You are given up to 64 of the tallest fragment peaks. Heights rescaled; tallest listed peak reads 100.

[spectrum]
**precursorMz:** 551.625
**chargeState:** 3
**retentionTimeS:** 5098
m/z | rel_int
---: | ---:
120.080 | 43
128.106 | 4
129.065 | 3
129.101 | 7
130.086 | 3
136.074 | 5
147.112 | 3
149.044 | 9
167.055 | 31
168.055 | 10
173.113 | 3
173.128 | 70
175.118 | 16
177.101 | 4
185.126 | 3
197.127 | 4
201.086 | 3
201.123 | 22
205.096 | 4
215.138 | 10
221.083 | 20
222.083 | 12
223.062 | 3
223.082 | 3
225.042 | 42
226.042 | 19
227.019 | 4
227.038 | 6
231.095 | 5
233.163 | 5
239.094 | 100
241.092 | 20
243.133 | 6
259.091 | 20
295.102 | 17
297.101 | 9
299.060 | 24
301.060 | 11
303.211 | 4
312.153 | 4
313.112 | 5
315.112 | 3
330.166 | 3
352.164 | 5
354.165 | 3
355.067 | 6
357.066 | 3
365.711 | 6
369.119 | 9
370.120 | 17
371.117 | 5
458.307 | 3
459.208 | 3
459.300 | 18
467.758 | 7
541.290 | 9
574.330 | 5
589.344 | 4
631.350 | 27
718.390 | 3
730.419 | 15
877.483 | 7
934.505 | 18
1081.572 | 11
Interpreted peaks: 173.128 [a2], 120.080 [F immonium], 631.350 [y6], 201.123 [b2], 459.300 [y4], 934.505 [y9], 175.118 [y1], 730.419 [y7], 1081.572 [y10], 541.290 [y10++], 877.483 [y8], 467.758 [y9++], 365.711 [y7++], 574.330 [y5], 352.164 [internal FGF], 312.153 [b3-H2O], 303.211 [y2], 330.166 [b3], 459.208 [b4]
Ranked matches: {"SLEEIFGFVGDGVKR": "99%"}
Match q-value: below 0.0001
Organism: Nitrospira moscoviensis
Precursor neutral mass: 1651.853 Da
Order not fixed by the main ion series: S1-L2, G12-V13

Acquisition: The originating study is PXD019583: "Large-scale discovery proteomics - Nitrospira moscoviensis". Organism: Nitrospira moscoviensis. Conditions of this sample: run type: fraction series; strain: M-1; genome: NZ_CP011801.1; material: cells; medium: NOB mineral salts medium with nitrite; setting: membrane bioreactor, steady state; extract: soluble protein fraction, high pH reversed-phase fractionated; fraction: high pH fraction 6. Peptides were produced with trypsin as the protease. The mass spectrometer used for acquisition was Q Exactive.